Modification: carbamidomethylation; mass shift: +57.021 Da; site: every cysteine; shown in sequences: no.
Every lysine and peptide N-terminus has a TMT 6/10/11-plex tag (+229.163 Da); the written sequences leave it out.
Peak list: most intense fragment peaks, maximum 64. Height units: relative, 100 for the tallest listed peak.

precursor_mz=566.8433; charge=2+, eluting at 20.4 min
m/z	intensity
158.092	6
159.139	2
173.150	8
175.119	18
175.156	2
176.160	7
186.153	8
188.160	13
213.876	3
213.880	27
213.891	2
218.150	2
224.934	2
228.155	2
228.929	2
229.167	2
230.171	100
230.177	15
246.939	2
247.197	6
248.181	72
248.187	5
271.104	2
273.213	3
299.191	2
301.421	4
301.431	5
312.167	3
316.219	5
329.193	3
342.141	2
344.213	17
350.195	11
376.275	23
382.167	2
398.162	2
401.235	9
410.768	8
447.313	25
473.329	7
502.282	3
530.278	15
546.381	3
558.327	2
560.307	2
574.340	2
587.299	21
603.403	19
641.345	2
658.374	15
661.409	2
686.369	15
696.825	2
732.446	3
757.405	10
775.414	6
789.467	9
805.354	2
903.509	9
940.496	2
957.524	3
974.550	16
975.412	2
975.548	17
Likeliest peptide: NGEGVAK [very high]
Error: +5.9 ppm | Matched intensity: 47% | Cleavages seen: 6 of 6 | Observed mass: 1131.672 Da | Residues whose order the peaks leave open: none
Annotated peaks: tag ion at 230.171, a1 at 316.219, b1 at 344.213, y1 at 376.275, b2 at 401.235, y2 at 447.313, a3 at 502.282, b3 at 530.278, y3 at 546.381, p-NH3++ at 558.327, b4 at 587.299, y4 at 603.403, a5 at 658.374, b5 at 686.369, y5 at 732.446, b6 at 757.405, y6 at 789.467

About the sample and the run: Taxon: Mus musculus. Recorded for this sample: run type: fraction series; material: hippocampus; time: 12 months of age; extract: RIPA-insoluble fraction (8 M urea, 2% SDS); tmt mix: wild type and N40K transgenic; fraction: 35. Digested with trypsin. Tandem mass spectra were obtained on Q Exactive HF by means of HCD fragmentation.